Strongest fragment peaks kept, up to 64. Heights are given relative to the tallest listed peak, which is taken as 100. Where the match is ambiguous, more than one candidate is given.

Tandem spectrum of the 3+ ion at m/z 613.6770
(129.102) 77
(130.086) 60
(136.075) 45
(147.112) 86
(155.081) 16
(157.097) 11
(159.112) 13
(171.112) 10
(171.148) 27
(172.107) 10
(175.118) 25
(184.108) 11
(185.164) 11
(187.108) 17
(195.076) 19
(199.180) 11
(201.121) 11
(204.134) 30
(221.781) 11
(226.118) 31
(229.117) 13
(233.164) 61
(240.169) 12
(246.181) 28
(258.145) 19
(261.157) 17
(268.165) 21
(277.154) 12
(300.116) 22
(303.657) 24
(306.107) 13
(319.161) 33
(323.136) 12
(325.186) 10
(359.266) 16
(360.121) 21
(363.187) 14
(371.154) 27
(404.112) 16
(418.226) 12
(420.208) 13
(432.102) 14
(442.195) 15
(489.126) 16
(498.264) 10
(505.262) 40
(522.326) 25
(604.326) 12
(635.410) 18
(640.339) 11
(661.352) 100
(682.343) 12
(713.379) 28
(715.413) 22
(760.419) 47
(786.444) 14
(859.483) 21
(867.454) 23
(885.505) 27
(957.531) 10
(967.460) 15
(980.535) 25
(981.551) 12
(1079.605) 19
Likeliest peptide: IKDEVGAPGIVVGVSVDGK (almost certain)
Mods: none; Explained intensity: 47%; Protein: Serine beta-lactamase-like protein LACTB, mitochondrial (LACTB, P83111); Observed mass: 1838.009 Da; Residues whose order the peaks leave open: I1-A7, P8-G9
Fragment ions:
(129.102) 77 y1-H2O
(130.086) 60 y1-NH3
(136.075) 45 none
(147.112) 86 y1
(155.081) 16 none
(157.097) 11 none
(159.112) 13 none
(171.112) 10 none
(171.148) 27 none
(172.107) 10 none
(175.118) 25 none
(184.108) 11 none
(185.164) 11 none
(187.108) 17 y2-NH3
(195.076) 19 none
(199.180) 11 none
(201.121) 11 none
(204.134) 30 y2
(221.781) 11 none
(226.118) 31 GAP internal
(229.117) 13 none
(233.164) 61 none
(240.169) 12 none
(246.181) 28 none
(258.145) 19 none
(261.157) 17 none
(268.165) 21 PGI internal
(277.154) 12 none
(300.116) 22 none
(303.657) 24 none
(306.107) 13 none
(319.161) 33 y3
(323.136) 12 none
(325.186) 10 VGAP internal
(359.266) 16 none
(360.121) 21 none
(363.187) 14 none
(371.154) 27 none
(404.112) 16 none
(418.226) 12 y4
(420.208) 13 none
(432.102) 14 none
(442.195) 15 none
(489.126) 16 none
(498.264) 10 none
(505.262) 40 y5
(522.326) 25 none
(604.326) 12 y6
(635.410) 18 none
(640.339) 11 none
(661.352) 100 y7
(682.343) 12 none
(713.379) 28 b7
(715.413) 22 none
(760.419) 47 y8
(786.444) 14 none
(859.483) 21 y9
(867.454) 23 b9
(885.505) 27 none
(957.531) 10 none
(967.460) 15 none
(980.535) 25 b10
(981.551) 12 none
(1079.605) 19 b11

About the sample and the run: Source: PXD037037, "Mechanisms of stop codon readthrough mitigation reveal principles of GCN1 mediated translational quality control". The study covers Caenorhabditis elegans and Homo sapiens. Worm lysates were used for GFP-Trap or UV-crosslinked biotinylated-probe mRNA pull-down. Bound proteins were digested on-bead with the iST kit (trypsin) and measured label-free on a Q Exactive HF. Cleaved with trypsin. Data were collected with HCD fragmentation on Q Exactive HF.